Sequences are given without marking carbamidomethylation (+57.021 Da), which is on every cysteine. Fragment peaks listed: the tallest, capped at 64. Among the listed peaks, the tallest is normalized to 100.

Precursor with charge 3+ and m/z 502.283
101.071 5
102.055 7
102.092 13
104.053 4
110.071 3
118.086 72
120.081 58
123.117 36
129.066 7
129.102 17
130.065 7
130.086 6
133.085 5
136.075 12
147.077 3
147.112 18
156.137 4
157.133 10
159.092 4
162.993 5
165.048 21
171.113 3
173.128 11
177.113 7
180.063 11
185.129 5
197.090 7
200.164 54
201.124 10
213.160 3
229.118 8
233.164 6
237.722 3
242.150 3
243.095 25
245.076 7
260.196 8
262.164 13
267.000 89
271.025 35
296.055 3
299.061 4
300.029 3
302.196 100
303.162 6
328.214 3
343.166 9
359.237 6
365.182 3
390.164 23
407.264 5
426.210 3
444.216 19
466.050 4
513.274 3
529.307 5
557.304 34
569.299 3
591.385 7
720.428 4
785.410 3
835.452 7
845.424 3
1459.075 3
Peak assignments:
102.055: imm. E
120.081: imm. F
129.102: y1-H2O
130.086: y1-NH3
147.112: y1
260.196: y2
407.264: y3
426.210: b4-H2O
444.216: b4
529.307: a5
557.304: b5
591.385: y5
720.428: y6
785.410: b7
835.452: y7
Leading candidate: RADTLLDELAFLK
Assignment confidence: near certain, 99%
Calculated mass: 1503.8297 Da; Share of listed intensity explained: 23%; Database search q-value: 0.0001; Protein: Neurofilament light polypeptide (neflb, Q29RE8); Position in protein: 205-217; Organism: Danio rerio; Measured neutral mass: 1503.827 Da; Residues whose order the peaks leave open: R1-T4, L9-A10

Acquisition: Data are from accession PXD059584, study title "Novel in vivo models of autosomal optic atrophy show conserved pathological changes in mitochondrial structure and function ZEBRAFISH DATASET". The sample was prepared from Danio rerio. Experimental condition: material: larval heads. The enzyme used for digestion was trypsin. The instrument used was Q Exactive. Processing: isotope clusters collapsed and converted to charge 1; other peaks left as measured.